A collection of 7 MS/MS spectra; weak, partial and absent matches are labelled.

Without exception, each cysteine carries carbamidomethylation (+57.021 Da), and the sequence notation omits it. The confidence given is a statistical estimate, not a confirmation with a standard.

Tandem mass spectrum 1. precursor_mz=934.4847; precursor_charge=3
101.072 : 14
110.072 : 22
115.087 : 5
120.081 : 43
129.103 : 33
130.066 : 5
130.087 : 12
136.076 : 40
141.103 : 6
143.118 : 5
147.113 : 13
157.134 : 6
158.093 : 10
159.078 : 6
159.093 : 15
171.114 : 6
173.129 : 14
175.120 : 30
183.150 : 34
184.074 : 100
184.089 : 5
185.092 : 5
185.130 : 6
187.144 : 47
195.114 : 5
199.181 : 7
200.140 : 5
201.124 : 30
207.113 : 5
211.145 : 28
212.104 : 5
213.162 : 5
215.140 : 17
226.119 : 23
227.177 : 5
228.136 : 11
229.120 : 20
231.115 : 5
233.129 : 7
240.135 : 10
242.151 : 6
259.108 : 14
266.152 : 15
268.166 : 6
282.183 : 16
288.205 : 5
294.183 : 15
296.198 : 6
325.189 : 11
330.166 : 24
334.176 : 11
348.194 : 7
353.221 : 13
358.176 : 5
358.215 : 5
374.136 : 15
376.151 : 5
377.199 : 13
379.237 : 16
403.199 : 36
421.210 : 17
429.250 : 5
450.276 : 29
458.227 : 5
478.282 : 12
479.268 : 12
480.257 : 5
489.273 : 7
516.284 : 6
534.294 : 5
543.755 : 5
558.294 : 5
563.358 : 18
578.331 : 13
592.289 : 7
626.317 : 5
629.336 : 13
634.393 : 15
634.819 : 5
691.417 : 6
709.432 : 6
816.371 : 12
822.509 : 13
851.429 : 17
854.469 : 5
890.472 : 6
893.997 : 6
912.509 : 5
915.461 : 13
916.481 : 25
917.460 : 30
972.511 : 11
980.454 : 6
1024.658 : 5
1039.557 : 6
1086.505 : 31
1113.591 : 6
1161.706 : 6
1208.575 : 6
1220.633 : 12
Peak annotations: nothing assigned
Ranked matches: unassigned

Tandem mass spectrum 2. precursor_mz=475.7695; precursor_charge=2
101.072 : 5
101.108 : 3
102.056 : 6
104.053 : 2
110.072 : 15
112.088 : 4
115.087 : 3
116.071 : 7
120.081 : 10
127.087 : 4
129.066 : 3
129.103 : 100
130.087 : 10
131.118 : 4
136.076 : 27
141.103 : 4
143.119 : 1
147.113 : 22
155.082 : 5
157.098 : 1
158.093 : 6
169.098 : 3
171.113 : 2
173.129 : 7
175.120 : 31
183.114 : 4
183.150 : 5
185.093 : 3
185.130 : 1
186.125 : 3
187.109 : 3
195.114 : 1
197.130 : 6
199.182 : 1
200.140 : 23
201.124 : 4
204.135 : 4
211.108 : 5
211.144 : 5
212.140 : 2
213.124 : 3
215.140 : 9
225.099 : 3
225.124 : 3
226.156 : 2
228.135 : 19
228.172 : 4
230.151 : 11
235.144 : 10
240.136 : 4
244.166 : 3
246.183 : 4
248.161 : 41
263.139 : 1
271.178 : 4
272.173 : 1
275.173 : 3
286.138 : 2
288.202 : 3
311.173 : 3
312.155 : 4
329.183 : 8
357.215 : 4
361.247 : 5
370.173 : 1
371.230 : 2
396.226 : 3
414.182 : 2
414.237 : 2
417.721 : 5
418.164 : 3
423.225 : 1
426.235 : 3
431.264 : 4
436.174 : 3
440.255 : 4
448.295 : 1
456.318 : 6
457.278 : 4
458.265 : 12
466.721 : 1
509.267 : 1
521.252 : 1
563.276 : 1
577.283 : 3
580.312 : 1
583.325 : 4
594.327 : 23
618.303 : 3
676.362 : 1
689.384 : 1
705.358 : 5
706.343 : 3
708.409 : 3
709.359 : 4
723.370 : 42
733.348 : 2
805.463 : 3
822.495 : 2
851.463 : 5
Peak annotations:
175.120  y1 +R
288.202  y2 +L
431.264  y3 +E[Methyl]
594.327  y4 +Y
723.370  y5 +E
851.463  y6 +K
426.235  y6++
228.172  b2 +VK
357.215  b3 +E
158.093  y1-NH3
271.178  y2-NH3
414.237  y3-NH3
705.358  y5-H2O
706.343  y5-NH3
417.721  y6-NH3++
211.144  b2-NH3
418.164  internal EYE[Methyl]-H2O
436.174  internal EYE[Methyl]
101.108  imm(K)
102.056  imm(E)
112.088  imm(R-NH3)
136.076  imm(Y)
Ranked matches:
1) VKEYE[Methyl]LR - highly likely, 90%

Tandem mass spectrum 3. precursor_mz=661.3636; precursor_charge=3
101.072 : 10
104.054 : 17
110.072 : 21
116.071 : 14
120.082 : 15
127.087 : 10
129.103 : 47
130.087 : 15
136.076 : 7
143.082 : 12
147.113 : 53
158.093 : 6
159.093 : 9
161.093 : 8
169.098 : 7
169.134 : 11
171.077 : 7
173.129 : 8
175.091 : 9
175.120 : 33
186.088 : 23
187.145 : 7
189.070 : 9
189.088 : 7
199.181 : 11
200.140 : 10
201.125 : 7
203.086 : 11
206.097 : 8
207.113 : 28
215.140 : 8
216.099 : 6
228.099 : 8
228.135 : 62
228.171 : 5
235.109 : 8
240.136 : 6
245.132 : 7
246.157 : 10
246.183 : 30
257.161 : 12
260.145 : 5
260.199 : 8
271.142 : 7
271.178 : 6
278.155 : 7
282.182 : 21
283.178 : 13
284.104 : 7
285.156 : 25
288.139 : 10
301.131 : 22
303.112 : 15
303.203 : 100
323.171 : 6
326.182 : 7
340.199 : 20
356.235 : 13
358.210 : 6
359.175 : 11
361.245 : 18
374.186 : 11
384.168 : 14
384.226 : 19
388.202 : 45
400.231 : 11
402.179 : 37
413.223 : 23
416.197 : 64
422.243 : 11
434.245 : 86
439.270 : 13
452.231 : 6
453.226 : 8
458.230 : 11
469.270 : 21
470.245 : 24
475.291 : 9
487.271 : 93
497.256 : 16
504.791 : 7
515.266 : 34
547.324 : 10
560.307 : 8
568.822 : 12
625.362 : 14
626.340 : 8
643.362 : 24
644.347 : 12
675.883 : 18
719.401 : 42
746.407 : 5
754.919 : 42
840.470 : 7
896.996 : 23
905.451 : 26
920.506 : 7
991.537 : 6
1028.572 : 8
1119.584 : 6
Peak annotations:
175.120  y1 +R
400.231  y4 +PAG
469.270  y10++
504.791  y11++ +A
568.822  y12++ +Q
625.362  y13++ +L
675.883  y14++ +T
719.401  y15++ +S
754.919  y16++ +A
896.996  y20++
189.088  b2 +ST
158.093  y1-NH3
920.506  y10-NH3
991.537  y11-NH3
560.307  y12-NH3++
746.407  y16-NH3++
171.077  b2-H2O
228.099  b3-H2O
161.093  a2
101.072  imm(Q)
Ranked matches:
1) STGGGLASTLQAGPGVARPAGR isolated at M+1 - highly likely, 90%

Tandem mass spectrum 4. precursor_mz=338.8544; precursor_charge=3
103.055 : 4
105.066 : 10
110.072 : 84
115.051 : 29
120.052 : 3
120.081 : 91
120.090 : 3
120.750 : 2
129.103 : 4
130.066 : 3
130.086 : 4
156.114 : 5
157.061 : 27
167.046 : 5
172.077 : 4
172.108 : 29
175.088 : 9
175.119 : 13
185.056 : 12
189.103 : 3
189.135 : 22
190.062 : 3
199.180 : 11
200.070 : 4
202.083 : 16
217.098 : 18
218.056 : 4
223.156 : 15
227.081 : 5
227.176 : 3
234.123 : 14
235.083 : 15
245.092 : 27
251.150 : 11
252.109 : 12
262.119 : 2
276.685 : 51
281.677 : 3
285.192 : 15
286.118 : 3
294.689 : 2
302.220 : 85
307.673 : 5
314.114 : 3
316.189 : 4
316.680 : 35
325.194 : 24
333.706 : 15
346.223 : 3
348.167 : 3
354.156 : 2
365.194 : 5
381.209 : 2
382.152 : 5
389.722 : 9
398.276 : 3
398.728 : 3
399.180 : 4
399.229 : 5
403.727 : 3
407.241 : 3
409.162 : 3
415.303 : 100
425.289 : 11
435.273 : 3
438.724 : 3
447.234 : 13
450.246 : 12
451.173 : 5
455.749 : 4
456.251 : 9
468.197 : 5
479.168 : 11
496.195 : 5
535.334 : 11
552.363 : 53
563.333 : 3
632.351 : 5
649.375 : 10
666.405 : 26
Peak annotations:
189.135  y1 +R[Methyl]
302.220  y2 +L
415.303  y3 +I
552.363  y4 +H
276.685  y4++
666.405  y5 +N
333.706  y5++
407.241  y6++ +F
202.083  b2 +SN
172.108  y1-NH3
285.192  y2-NH3
398.276  y3-NH3
535.334  y4-NH3
649.375  y5-NH3
325.194  y5-NH3++
398.728  y6-NH3++
455.749  y7-NH3++
185.056  b2-NH3
348.167  b6-H2O++
199.180  internal IL-CO
223.156  internal HI-CO
227.176  internal IL
234.123  internal NF-CO
251.150  internal HI
252.109  internal NH
262.119  internal NF
365.194  internal NHI
399.180  internal FNH
110.072  imm(H)
120.081  imm(F)
Ranked matches:
1) SNFNHILR[Methyl] - highly likely, 90%

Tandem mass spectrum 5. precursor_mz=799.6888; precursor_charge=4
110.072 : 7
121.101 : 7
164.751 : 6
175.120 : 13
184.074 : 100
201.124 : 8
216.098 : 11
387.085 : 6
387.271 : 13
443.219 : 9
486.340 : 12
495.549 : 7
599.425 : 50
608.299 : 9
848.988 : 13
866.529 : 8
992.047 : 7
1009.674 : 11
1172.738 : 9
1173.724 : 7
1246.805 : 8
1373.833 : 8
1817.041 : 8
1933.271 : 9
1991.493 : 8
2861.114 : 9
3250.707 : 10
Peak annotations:
175.120  y1 +R
387.271  y3 +LV
486.340  y4 +V
599.425  y5 +L
1172.738  y10
216.098  b2 +TN
1009.674  y9-CH4SO
110.072  imm(H)
Ranked matches:
1) TNGGITVAEVTGSNVVSVAEHVLM[Oxidation]TILVLVR isolated at M+1 - less likely, 30%
2) TNGGITVAEVTGSN[Deamidated]VVSVAEHVLM[Oxidation]TILVLVR - less likely, 25%

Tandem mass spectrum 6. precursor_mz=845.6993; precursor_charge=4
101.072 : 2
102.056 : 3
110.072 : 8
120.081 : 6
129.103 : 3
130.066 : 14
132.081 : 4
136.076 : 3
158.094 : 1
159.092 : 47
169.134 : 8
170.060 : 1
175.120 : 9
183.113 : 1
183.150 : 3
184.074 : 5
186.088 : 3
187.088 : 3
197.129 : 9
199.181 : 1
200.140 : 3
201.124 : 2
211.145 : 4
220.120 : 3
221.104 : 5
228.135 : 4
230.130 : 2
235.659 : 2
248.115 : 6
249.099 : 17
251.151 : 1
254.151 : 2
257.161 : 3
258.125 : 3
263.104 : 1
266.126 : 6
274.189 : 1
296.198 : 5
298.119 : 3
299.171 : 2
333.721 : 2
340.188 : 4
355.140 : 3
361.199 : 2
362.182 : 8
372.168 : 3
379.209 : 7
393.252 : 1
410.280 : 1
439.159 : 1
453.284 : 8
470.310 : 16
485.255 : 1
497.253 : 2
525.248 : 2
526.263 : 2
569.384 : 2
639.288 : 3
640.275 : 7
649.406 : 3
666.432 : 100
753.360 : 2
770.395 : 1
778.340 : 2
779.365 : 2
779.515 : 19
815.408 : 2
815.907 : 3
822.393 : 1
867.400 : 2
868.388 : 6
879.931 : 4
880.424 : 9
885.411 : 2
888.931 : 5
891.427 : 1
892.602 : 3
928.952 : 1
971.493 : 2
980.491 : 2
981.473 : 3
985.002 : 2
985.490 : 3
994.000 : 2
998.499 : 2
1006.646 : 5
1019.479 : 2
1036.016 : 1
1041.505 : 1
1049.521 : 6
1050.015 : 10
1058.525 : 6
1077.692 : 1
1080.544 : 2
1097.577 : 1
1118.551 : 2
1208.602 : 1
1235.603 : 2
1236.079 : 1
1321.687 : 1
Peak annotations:
175.120  y1 +R
274.189  y2 +V
470.310  y4 +PV
235.659  y4++
569.384  y5 +V
666.432  y6 +P
333.721  y6++
779.515  y7 +I
892.602  y8 +L
1006.646  y9 +N
1077.692  y10 +A
266.126  b2 +QH
379.209  b3 +L
770.395  b6 +YDL
885.411  b7 +D
998.499  b8 +I
1097.577  b9 +V
888.931  b15++
994.000  b17++ +PL
1058.525  b18++ +E
158.094  y1-NH3
257.161  y2-NH3
453.284  y4-NH3
649.406  y6-NH3
248.115  b2-H2O
249.099  b2-NH3
361.199  b3-H2O
362.182  b3-NH3
525.248  b4-NH3
639.288  b5-H2O
640.275  b5-NH3
753.360  b6-NH3
867.400  b7-H2O
868.388  b7-NH3
980.491  b8-H2O
981.473  b8-NH3
1080.544  b9-NH3
1208.602  b10-NH3
1321.687  b11-NH3
815.408  b14-H2O++
815.907  b14-NH3++
879.931  b15-H2O++
880.424  b15-NH3++
928.952  b16-NH3++
985.002  b17-H2O++
985.490  b17-NH3++
1049.521  b18-H2O++
1050.015  b18-NH3++
1235.603  b21-NH3++
101.072  a1
169.134  internal PV-CO
183.150  internal PL-CO
186.088  internal AN
197.129  internal PV
200.140  internal VQ-CO
211.145  internal PL
228.135  internal VQ
230.130  internal WA-CO
251.151  internal HL
258.125  internal WA
296.198  internal VPV
299.171  internal ANL
340.188  internal EPL
372.168  internal WAN
393.252  internal PVPV
439.159  internal HGDE
485.255  internal WANL
102.056  imm(E)
110.072  imm(H)
136.076  imm(Y)
159.092  imm(W)
Ranked matches:
1) QHLYDLDIVQLHGDEPLEWANLIPVPVVR isolated at M+1 - almost certain, 98%

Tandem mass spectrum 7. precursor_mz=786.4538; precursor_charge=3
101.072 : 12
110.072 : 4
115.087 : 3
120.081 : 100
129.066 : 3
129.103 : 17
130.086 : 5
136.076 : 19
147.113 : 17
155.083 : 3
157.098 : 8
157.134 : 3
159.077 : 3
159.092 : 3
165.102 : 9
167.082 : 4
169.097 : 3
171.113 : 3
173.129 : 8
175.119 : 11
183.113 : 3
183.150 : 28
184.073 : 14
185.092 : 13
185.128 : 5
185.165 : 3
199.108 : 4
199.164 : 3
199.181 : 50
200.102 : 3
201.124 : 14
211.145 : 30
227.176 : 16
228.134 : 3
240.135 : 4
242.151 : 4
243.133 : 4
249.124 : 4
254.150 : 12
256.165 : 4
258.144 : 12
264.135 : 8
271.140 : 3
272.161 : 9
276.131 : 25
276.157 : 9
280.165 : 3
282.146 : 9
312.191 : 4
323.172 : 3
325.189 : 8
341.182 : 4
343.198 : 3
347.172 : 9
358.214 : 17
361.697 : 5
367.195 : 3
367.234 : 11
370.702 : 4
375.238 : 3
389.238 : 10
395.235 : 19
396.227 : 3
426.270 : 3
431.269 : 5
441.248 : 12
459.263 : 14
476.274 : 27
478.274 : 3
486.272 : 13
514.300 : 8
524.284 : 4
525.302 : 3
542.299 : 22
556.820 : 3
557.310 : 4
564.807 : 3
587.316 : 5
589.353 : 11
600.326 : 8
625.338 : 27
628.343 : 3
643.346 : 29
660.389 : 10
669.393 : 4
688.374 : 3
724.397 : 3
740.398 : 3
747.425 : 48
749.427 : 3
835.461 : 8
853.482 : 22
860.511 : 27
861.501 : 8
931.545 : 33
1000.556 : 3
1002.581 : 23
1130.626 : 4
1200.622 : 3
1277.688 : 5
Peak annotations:
147.113  y1 +K
276.157  y2 +E
389.238  y3 +L
476.274  y4 +S
589.353  y5 +L
660.389  y6 +A
747.425  y7 +S
860.511  y8 +I
931.545  y9 +A
1002.581  y10 +A
1130.626  y11 +Q
1277.688  y12 +F
227.176  b2 +LI
129.103  y1-H2O
130.086  y1-NH3
258.144  y2-H2O
556.820  y11-H2O++
557.310  y11-NH3++
199.181  a2
254.150  internal AIS-H2O
256.165  internal AAI
264.135  internal PSP-H2O
271.140  internal QAA
272.161  internal AIS
282.146  internal PSP
312.191  internal TPI
343.198  internal AAIS
347.172  internal FQA
358.214  internal PLF
459.263  internal PLFT
486.272  internal PIFQ
542.299  internal PSPLF
628.343  internal PIFQAA
643.346  internal PSPLFT
669.393  internal PLFTPI
101.072  imm(Q)
120.081  imm(F)
Ranked matches:
1) LIPSPLFTPIFQAAISALSLEK isolated at M+1 - almost certain, 98%

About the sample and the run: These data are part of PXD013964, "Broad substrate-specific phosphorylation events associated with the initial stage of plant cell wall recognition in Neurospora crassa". Source organism: Neurospora crassa. The protease used was trypsin. The measurements were made on Q Exactive.